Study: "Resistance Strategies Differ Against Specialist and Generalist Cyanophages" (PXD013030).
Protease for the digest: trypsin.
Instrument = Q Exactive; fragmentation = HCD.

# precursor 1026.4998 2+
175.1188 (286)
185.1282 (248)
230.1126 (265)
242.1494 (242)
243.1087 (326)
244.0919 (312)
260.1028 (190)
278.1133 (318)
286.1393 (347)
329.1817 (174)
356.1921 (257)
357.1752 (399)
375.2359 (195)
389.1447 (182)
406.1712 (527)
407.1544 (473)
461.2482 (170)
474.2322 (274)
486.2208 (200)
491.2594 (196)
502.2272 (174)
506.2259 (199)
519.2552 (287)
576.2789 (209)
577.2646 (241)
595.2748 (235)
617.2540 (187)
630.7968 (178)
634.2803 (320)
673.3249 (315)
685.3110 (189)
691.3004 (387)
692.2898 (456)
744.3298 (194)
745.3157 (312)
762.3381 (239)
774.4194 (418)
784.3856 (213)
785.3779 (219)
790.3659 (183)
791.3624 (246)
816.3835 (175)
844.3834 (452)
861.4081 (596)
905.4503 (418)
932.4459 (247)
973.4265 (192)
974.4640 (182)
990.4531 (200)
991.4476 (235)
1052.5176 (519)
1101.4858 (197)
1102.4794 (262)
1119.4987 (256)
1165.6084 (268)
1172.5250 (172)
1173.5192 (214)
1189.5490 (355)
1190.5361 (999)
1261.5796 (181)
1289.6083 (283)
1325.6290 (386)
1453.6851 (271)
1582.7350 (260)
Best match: IDAGLEQC[Carbamidomethyl]LFMGNLDSLR (secure)
Mods: carbamidomethylation on C8
Chemical formula: C87H142N24O29S2
Precursor error: +1.7 ppm
Backbone bonds with an ion: 10 of 17
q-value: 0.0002
Precursor neutral mass: 2050.985 Da
Residues the ladder does not order: I1-G4, G12-D15, S16-L17
Labelled peaks:
175.1188 y1
375.2359 y3
774.4194 y7
905.4503 y8
1052.5176 y9
1165.6084 y10
1325.6290 y11
1453.6851 y12
1582.7350 y13
357.1752 b4
1261.5796 b11-NH3
329.1817 a4